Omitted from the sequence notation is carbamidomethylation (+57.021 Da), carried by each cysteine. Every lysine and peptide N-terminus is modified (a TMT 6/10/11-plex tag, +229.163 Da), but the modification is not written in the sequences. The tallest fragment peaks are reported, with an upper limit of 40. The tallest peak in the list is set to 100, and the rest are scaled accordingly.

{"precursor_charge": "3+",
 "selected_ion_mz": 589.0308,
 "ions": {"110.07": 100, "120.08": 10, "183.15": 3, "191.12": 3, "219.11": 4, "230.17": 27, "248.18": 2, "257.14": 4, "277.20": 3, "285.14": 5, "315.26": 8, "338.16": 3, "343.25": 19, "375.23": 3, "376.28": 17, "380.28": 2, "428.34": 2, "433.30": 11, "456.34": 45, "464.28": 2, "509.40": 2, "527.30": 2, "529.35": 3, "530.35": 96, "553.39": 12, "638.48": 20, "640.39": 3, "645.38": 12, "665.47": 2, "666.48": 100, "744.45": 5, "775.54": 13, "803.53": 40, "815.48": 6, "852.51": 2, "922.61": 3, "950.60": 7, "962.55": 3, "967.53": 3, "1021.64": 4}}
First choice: LLPLHFAVDPGK
Confidence: 99%
Could also be: none
Modifications: only the fixed ones
Formula: C79[13C]8H139N17[15N]2O19
Calculated mass: 1764.0704 Da
Mass error: +0.1 ppm
Intensity explained: 94%
Bond coverage: 11 of 11
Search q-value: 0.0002
Stretches of unproven order: none
Peak labels:
y1: 376.28
y2: 433.30
y3: 530.35
y4: 645.38
y5: 744.45
y6: 815.48
y7: 962.55
b1: 343.25
b2: 456.34
b3: 553.39
b4: 666.48
b5: 803.53
b6: 950.60
b7: 1021.64
a1: 315.26
a2: 428.34
a4: 638.48
a5: 775.54
a6: 922.61
internal FA-CO: 191.12
internal FA: 219.11
internal HF-CO: 257.14
internal HF: 285.14
immonium H: 110.07
immonium F: 120.08
cleaved tag: 230.17

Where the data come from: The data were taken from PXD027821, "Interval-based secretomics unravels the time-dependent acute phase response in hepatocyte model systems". organism=Homo sapiens. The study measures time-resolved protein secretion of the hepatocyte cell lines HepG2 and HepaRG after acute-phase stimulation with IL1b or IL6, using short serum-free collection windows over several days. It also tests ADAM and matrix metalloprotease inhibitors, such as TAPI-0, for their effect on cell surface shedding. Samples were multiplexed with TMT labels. Experimental condition: material: secretome (cell culture supernatant). enzyme=trypsin. Spectrometer: Q Exactive.